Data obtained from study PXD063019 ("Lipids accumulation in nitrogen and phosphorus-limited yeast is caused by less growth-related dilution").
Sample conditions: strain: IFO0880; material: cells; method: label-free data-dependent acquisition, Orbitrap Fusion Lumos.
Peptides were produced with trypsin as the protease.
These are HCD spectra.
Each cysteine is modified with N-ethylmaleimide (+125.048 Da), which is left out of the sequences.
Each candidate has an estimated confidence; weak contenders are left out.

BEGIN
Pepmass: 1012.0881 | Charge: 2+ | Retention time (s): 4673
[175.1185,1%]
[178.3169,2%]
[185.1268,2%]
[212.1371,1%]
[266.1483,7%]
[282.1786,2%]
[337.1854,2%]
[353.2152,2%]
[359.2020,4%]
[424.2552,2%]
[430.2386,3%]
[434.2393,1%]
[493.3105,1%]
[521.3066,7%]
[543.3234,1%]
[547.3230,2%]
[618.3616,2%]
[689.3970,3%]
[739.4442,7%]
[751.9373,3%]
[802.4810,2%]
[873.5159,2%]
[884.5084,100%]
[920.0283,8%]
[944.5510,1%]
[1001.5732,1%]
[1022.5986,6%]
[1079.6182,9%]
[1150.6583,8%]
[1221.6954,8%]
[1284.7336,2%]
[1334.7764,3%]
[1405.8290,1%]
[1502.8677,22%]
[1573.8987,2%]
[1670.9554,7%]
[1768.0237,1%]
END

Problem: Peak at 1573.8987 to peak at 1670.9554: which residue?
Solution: Measured gap 97.0567 versus residue mass 97.0528: a match to proline (P).

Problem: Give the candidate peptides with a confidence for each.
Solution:
* LAAPPAPALAAGPSVPVLAPSR, probability 99%

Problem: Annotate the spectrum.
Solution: y19++ (884.5084); y16 (1502.8677); y11 (1079.6182); y20++ (920.0283); y12 (1150.6583); y13 (1221.6954); b6 (521.3066); y18 (1670.9554); internal-APP (266.1483); y7 (739.4442); y10 (1022.5986); y3 (359.2020); y14 (1334.7764); y16++ (751.9373); b8 (689.3970); y4 (430.2386); internal-AAPP (337.1854); b9 (802.4810); b7 (618.3616); b10 (873.5159); b2 (185.1268); b15 (1284.7336); internal-PAL (282.1786); internal-PPAPAL (547.3230); y17 (1573.8987); internal-PALAA (424.2552); b4 (353.2152); b12 (1001.5732); y19 (1768.0237); b11 (944.5510); internal-PPAPA (434.2393); a6 (493.3105); y15 (1405.8290); y5 (543.3234); y1 (175.1185)

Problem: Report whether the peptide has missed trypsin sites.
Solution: No missed sites.

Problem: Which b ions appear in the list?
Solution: b2, b4, b6, b7, b8, b9, b10, b11, b12 and b15.